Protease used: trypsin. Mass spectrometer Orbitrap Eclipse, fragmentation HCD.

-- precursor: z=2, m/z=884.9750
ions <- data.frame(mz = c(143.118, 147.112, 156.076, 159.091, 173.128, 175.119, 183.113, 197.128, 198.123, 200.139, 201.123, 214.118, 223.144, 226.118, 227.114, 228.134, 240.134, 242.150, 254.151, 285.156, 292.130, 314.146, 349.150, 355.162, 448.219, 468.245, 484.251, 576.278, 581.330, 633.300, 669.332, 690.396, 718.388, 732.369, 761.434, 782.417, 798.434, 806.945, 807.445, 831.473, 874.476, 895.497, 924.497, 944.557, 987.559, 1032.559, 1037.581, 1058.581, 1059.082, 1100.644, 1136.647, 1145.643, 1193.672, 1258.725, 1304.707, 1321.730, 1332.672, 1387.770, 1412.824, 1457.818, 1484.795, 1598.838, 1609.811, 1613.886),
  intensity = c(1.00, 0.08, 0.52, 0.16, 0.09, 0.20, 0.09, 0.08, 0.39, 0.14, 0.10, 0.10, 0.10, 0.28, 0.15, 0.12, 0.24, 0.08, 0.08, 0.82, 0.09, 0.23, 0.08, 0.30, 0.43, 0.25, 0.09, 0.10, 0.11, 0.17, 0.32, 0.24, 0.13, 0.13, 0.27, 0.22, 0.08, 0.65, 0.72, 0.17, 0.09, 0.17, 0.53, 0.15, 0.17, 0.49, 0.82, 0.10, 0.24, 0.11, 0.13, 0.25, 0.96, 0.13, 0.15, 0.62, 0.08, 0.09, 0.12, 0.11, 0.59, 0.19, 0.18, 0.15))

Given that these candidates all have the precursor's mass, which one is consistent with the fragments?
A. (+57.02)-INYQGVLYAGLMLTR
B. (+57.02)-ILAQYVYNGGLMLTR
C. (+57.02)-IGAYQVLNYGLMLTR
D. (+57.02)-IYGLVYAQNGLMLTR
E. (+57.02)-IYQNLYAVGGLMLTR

The peptide is (+57.02)-INYQGVLYAGLMLTR (A). Looking at matched b and y ions, we get 15 for A, 3 for B, 5 for C, 4 for D and 6 for E.

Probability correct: 85%
Fragment annotation: a1 at 143.12; y1 at 175.12; int. AGL at 242.15; b2 at 285.16; int. YQ at 292.13; int. YQG at 349.15; b3 at 448.22; b4 at 576.28; b5 at 633.30; y6 at 690.40; b6 at 732.37; y7 at 761.43; y8 at 924.50; y9 at 1037.58; y10 at 1136.65; y11 at 1193.67; y12-NH3 at 1304.71; y12 at 1321.73; y13 at 1484.80; y14 at 1598.84